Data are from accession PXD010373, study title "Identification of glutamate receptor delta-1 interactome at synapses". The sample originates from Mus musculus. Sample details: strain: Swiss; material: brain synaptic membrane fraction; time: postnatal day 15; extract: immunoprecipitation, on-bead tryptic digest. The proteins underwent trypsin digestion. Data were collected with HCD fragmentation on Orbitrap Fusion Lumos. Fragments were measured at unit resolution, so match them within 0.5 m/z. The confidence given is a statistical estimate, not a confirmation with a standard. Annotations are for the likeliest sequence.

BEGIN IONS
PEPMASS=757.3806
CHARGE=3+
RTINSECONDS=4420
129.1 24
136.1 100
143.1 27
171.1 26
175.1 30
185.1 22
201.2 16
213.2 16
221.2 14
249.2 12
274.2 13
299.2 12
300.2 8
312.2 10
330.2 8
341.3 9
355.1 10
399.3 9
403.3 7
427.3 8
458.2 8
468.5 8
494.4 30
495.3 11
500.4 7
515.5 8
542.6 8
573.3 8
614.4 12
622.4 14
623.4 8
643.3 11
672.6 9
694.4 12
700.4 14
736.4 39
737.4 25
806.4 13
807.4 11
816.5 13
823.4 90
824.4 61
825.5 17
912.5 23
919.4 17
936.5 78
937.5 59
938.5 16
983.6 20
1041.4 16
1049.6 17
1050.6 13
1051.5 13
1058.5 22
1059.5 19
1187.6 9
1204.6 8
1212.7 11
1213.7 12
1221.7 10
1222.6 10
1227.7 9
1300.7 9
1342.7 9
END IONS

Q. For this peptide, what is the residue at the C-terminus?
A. It is arginine (R).

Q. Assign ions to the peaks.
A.
  136.1 imm(Y)
  823.4 y7
  936.5 y8
  824.4 y7 M+1
  937.5 y8 M+1
  736.4 y6
  175.1 y1
  494.4 y4
  143.1 a2
  171.1 b2
  912.5 b9-17
  1058.5 b10
  1049.6 y9
  622.4 y5
  274.2 y2
  816.5 b8
  806.4 y7-17
  495.3 y4 M+1
  1212.7 y10
  1221.7 b11
  403.3 y7-18^2

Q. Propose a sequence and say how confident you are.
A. AVMNSQQGIEYILSNQGYVR, 99%

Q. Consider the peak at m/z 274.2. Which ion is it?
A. The ion at m/z 274.2 is y2, corresponding to the last 2 residues (VR), charge 1+.

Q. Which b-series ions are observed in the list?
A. b2, b8, b10 and b11.

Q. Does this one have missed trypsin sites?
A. None present.

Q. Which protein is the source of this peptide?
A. Inverted formin-2 (Inf2, Q0GNC1), residues 107 to 126.